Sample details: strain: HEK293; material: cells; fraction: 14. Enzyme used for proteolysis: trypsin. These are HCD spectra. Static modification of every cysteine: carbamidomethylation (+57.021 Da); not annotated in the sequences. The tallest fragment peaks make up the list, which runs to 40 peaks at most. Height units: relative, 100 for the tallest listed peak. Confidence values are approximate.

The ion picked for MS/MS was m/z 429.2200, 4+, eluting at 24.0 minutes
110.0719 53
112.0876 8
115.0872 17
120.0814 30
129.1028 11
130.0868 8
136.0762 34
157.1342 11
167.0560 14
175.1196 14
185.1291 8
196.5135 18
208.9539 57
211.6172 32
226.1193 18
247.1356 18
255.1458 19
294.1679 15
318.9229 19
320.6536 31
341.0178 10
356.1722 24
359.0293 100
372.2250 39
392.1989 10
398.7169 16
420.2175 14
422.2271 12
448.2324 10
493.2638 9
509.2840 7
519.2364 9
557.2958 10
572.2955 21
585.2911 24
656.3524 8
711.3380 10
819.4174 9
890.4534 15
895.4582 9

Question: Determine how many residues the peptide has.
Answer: 14 amino acid residues.

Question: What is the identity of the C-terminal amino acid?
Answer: Residue: lysine (K).

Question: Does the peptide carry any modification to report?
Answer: Reportable modification: yes; oxidation on M5.

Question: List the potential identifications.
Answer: RHQAM[Oxidation]AIAYFHPQK - 90%

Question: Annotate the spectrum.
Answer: 110.07 = imm. H | 112.09 = imm. R-NH3 | 120.08 = imm. F | 129.10 = y1-H2O+ | 130.09 = y1-NH3+ | 136.08 = imm. Y | 157.13 = internal-AI-CO | 185.13 = internal-AI | 211.62 = b3++ | 226.12 = internal-PQ | 247.14 = b4++ | 255.15 = y4++ | 294.17 = b2+ | 320.65 = b5++ | 356.17 = b6++ | 372.23 = y3+ | 422.23 = b3+ | 448.23 = b8++ | 493.26 = b4+ | 509.28 = y4+ | 519.24 = internal-AYFH | 656.35 = y5+ | 711.34 = b6+ | 819.42 = y6+ | 890.45 = y7+ | 895.46 = b8+